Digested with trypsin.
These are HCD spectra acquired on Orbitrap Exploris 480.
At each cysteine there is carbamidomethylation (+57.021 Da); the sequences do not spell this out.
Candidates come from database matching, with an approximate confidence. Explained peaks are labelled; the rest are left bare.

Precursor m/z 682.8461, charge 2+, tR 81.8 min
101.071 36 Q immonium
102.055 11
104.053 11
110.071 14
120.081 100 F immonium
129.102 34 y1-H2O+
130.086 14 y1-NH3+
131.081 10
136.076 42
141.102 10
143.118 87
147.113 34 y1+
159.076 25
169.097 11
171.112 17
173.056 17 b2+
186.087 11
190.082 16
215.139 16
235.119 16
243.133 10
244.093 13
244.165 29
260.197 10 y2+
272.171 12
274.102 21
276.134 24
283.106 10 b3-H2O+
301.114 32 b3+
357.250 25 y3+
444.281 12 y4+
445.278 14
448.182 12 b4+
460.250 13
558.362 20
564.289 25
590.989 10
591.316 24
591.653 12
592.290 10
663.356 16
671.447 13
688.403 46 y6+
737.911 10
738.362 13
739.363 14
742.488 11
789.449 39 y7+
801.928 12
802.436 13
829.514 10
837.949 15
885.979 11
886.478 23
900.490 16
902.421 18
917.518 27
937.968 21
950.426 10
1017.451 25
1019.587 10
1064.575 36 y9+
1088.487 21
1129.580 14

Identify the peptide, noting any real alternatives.
DGQFQTPFSPLK (prob. 99%)

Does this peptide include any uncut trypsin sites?
No.

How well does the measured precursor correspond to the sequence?
The error is +0.3 ppm relative to the theoretical m/z of 682.8459.

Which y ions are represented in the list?
y1, y2, y3, y4, y6, y7 and y9.